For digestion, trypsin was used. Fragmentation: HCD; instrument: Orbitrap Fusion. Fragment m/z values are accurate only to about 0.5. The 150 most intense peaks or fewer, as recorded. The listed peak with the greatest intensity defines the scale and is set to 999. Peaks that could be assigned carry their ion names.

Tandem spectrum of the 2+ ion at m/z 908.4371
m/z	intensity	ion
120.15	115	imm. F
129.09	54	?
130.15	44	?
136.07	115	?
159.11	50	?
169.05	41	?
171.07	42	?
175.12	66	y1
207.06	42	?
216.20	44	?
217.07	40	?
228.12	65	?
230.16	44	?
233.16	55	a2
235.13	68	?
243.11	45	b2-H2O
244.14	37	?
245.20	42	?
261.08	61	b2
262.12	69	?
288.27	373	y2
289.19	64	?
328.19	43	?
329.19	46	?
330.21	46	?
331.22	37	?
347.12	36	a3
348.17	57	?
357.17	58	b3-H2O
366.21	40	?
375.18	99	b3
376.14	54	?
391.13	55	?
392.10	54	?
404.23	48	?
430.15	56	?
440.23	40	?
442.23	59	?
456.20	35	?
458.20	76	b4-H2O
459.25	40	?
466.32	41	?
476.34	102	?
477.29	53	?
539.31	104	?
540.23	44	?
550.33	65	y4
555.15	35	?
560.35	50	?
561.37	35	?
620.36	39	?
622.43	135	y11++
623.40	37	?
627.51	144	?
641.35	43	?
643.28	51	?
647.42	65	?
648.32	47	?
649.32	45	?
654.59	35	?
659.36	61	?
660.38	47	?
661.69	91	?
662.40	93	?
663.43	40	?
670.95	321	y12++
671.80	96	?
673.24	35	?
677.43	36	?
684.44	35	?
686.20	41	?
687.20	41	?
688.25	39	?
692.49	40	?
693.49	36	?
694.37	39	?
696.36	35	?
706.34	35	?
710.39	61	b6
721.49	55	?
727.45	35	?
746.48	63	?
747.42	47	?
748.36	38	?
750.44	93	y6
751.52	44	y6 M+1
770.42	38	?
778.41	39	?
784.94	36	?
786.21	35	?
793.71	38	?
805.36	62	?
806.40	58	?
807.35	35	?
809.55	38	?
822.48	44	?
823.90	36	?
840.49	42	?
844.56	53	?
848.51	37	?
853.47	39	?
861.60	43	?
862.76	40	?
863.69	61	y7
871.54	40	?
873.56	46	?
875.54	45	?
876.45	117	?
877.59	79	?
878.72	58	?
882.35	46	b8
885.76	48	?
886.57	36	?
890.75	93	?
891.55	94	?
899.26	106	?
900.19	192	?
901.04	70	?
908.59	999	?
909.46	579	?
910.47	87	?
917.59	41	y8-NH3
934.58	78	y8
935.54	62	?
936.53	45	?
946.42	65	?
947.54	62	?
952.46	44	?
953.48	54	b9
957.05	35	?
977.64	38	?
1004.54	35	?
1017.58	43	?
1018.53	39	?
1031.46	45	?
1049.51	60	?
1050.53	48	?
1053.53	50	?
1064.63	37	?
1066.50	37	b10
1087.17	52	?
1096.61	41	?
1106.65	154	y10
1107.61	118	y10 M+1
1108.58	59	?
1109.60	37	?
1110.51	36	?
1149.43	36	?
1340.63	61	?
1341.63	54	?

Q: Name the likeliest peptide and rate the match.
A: (+27.99)-TMNTPHGDAITVFDLR
Match confidence: 85%

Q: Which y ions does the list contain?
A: y1, y2, y4, y6, y7, y8, y10, y11 and y12.

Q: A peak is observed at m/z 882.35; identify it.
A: m/z 882.35 is b8: the first 8 residues (TMNTPHGD), charge 1+.